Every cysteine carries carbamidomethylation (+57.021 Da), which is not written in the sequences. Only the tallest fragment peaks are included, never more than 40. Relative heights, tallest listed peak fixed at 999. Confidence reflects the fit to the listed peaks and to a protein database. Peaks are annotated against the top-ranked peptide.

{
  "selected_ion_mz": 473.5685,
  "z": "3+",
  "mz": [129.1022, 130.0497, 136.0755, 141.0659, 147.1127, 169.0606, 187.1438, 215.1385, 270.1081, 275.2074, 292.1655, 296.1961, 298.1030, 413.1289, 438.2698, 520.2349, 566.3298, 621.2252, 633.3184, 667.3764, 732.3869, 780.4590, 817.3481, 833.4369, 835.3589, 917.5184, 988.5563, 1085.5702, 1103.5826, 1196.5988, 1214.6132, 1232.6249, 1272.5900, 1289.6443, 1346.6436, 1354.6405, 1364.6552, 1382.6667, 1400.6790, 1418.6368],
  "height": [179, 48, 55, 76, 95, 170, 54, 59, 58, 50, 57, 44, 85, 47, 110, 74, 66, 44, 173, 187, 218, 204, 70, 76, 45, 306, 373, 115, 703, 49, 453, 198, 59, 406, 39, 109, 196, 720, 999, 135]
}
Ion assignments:
1103.5826	y9
1214.6132	y10-H2O
1289.6443	y11
988.5563	y8
917.5184	y7
780.4590	y6
1232.6249	y10
667.3764	y5
129.1022	y1-H2O
169.0606	b2-H2O
1085.5702	y9-H2O
438.2698	y3
147.1127	y1
298.1030	b3-H2O
566.3298	y4
1272.5900	b11
215.1385	internal-LT
292.1655	internal-YK
136.0755	immonium Y
187.1438	internal-LT-CO
275.2074	y2
413.1289	b4-H2O
835.3589	b8-H2O
621.2252	b6-H2O
Peptide candidates:
1. EGEDAHLTQYKK	0.99
Monoisotopic mass: 1417.6838 Da | Precursor error: -0.1 ppm | Share of listed intensity explained: 57% | Backbone bonds with an ion: 11 of 11 | Organism: Homo sapiens | Measured neutral mass: 1417.684 Da | Residues the ladder does not order: none

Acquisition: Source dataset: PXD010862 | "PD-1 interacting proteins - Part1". Sample species: Mus musculus. The sample: material: CD4+ effector T cells; extract: Strep-Tactin affinity purification of PD-1 complexes. The digest was prepared with trypsin. Spectra from Orbitrap Fusion Lumos. Processing: isotope clusters collapsed and converted to charge 1; other peaks left as measured.